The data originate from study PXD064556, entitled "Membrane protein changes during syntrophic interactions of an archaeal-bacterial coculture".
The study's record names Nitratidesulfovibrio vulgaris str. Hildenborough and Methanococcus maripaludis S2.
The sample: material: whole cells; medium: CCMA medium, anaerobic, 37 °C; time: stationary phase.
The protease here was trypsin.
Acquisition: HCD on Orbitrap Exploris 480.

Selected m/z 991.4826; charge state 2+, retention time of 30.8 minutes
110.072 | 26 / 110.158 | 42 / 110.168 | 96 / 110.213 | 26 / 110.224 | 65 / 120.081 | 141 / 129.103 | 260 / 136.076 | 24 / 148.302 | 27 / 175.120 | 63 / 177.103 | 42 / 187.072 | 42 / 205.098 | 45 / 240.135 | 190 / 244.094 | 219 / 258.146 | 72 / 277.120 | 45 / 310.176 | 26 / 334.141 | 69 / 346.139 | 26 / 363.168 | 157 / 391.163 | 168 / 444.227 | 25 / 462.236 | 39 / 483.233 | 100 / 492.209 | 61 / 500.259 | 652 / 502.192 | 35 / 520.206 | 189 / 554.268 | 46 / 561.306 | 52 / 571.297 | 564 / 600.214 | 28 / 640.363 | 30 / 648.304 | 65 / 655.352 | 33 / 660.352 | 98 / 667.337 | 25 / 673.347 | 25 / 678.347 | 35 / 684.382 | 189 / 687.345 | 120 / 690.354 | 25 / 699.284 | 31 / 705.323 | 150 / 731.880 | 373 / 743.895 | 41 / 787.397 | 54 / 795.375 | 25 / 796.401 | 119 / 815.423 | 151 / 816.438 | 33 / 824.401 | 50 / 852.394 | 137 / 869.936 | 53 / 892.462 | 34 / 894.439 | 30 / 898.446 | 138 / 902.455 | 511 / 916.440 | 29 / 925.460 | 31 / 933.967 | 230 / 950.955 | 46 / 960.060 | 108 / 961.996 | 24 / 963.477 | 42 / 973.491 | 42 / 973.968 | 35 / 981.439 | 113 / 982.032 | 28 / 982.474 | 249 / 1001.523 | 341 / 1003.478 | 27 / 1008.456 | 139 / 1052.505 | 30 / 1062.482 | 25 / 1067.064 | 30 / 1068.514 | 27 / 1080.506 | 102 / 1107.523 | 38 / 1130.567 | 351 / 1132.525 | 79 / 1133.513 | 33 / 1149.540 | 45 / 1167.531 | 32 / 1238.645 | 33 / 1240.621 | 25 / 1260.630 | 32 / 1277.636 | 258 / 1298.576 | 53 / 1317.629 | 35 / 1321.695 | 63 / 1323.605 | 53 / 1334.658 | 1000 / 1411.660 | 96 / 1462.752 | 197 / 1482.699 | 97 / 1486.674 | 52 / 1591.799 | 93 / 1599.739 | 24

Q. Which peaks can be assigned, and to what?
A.
m/z 175.12: y1 +R
m/z 500.26: y4 +PNN
m/z 571.30: y5 +A
m/z 684.38: y6 +I
m/z 815.42: y7 +M
m/z 902.46: y8 +S
m/z 1001.52: y9 +V
m/z 1130.57: y10 +E
m/z 1277.64: y11 +F
m/z 1334.66: y12 +G
m/z 1462.75: y13 +K
m/z 731.88: y13^2
m/z 1591.80: y14 +E
m/z 796.40: y14^2
m/z 869.94: y15^2 +F
m/z 898.45: y16^2 +G
m/z 933.97: y17^2 +A
m/z 187.07: b2 +DA
m/z 244.09: b3 +G
m/z 391.16: b4 +F
m/z 520.21: b5 +E
m/z 648.30: b6 +K
m/z 705.32: b7 +G
m/z 852.39: b8 +F
m/z 981.44: b9 +E
m/z 1080.51: b10 +V
m/z 1167.53: b11 +S
m/z 1298.58: b12 +M
m/z 1411.66: b13 +I
m/z 1482.70: b14 +A
m/z 483.23: y4-NH3
m/z 554.27: y5-NH3
m/z 1317.63: y12-NH3
m/z 787.40: y14-H2O^2
m/z 925.46: y17-NH3^2
m/z 502.19: b5-H2O
m/z 363.17: a4
m/z 492.21: a5
m/z 824.40: a8
m/z 1052.51: a10
m/z 982.47: precursor-H2O^2
m/z 177.10: internal GF-CO
m/z 205.10: internal GF
m/z 240.14: internal EK-H2O
m/z 258.15: internal EK
m/z 277.12: internal FE
m/z 334.14: internal GFE
m/z 462.24: internal GFEK
m/z 120.08: immonium F

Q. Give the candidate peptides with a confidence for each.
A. DAGFEKGFEVSMIAPNNR
Match confidence: 0.99
Probable co-eluting peptide: RAPMAIM(ox)ESEKIIYSEVPEDEEVYK (3+), giving y2 310.18, b6 640.36, y5 667.34, b8 916.44, b9 1003.48, y8 1008.46, y9 1107.52, y11 1323.61, y12 1486.67, y13 1599.74